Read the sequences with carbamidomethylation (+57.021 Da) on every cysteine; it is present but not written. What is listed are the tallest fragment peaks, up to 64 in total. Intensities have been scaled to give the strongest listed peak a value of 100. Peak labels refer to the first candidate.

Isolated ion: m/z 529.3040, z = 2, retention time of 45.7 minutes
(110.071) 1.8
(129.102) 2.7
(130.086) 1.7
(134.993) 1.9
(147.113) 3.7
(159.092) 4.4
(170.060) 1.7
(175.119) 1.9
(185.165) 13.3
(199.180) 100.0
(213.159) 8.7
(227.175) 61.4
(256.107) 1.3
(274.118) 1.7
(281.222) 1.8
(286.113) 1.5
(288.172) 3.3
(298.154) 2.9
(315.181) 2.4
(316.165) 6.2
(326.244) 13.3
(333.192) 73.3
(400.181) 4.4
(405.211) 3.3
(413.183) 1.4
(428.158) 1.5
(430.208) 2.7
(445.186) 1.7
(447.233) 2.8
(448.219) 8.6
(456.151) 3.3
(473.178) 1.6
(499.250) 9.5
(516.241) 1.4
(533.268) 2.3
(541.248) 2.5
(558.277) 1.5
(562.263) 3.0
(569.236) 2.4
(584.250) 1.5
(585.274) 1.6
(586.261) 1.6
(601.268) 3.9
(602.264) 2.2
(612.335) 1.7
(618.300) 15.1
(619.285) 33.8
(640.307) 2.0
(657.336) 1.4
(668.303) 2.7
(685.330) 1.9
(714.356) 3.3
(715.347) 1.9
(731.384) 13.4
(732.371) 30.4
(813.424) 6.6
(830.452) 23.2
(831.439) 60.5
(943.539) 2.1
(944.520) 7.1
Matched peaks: 129.102 [y(1)-H2O], 130.086 [y(1)-NH3], 147.113 [y(1)], 159.092 [imm(W)], 185.165 [IV-CO internal], 199.180 [a(2)], 213.159 [IV internal], 227.175 [b(2)], 315.181 [y(2)-H2O], 316.165 [y(2)-NH3], 326.244 [b(3)], 333.192 [y(2)], 400.181 [LGNN[+0.9840] internal], 430.208 [y(3)-H2O], 448.219 [y(3)], 473.178 [GNN[+0.9840]W internal], 562.263 [y(4)], 619.285 [y(5)], 715.347 [y(6)-NH3], 732.371 [y(6)], 831.439 [y(7)], 944.520 [y(8)]
Shortlist:
#1 IIVLGNN[+0.9840]WK (0.95)
#2 IIVLGN[+0.9840]NWK (0.05)
The peaks do not settle the modification site.
Modified residues: deamidation on N7
Molecular formula: C50H80N12O13
Calculated mass: 1056.5968 Da
Precursor mass error: -3.1 ppm
Intensity explained: 76%
Taxon: Homo sapiens
Observed mass: 1056.593 Da
Residues whose order the peaks leave open: none

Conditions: In terms of species, the sample is from Homo sapiens. Proteolysis was carried out with trypsin. The fragmentation method was HCD.